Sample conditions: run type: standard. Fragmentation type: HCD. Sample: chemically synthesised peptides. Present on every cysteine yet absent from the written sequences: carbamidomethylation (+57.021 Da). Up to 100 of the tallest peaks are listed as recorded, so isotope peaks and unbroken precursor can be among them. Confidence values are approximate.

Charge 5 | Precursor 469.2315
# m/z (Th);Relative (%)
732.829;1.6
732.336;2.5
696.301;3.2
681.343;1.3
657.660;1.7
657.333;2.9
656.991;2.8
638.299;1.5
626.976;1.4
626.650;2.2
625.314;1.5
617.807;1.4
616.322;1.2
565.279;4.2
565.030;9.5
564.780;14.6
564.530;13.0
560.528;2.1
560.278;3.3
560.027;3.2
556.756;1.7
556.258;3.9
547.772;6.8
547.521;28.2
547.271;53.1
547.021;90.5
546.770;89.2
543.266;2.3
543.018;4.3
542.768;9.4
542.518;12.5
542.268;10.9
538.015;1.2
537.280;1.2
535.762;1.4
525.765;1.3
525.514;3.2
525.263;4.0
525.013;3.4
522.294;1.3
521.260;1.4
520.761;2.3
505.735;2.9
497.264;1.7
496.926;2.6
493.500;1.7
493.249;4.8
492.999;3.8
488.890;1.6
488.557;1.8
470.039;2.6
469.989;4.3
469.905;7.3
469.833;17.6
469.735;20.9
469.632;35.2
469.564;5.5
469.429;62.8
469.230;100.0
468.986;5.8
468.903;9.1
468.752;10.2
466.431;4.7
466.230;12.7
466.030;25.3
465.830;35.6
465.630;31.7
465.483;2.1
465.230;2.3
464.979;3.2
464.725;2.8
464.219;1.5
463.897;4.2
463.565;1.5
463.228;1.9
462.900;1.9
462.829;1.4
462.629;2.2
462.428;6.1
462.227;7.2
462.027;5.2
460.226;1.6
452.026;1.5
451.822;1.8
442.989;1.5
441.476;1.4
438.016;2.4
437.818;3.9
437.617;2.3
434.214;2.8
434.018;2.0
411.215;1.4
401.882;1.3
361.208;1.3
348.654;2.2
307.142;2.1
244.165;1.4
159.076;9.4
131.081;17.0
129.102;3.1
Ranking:
  SASQLRVHGGTHTGEKPYECK (confident, 99%)
PTMs: only the fixed ones | Formula: C98H156N32O33S | Monoisotopic mass: 2341.1233 Da | Share of listed intensity explained: 43% | Bond coverage: 9 of 20 | Precursor neutral mass: 2341.121 Da | Residues the ladder does not order: S3-Q4, L5-H8, G9-H12, E15-K16, P17-E19, C20-K21
Annotated peaks: 129.102 -> y1-18 | 131.081 -> a2 | 159.076 -> b2 | 307.142 -> y2 | 348.654 -> y5(2+) | 411.215 -> b12(3+) | 437.617 -> y19(5+) | 437.818 -> y19(5+) iso1 | 438.016 -> y19(5+) iso2 | 451.822 -> y20(5+) | 452.026 -> y20(5+) iso1 | 463.897 -> b14(3+) | 465.630 -> precursor-18(5+) | 465.830 -> precursor-17(5+) | 466.030 -> precursor-17(5+) iso1 | 466.230 -> precursor-17(5+) iso2 | 466.431 -> precursor-17(5+) iso3 | 469.230 -> precursor(5+) | 469.429 -> precursor(5+) iso1 | 469.632 -> precursor(5+) iso2 | 469.833 -> precursor(5+) iso3 | 488.557 -> y13(3+) | 488.890 -> y13(3+) iso1 | 505.735 -> y8(2+) | 556.258 -> y9(2+) | 556.756 -> y9(2+) iso1 | 616.322 -> b12(2+) | 656.991 -> y17(3+) | 696.301 -> y5 | 732.336 -> y13(2+)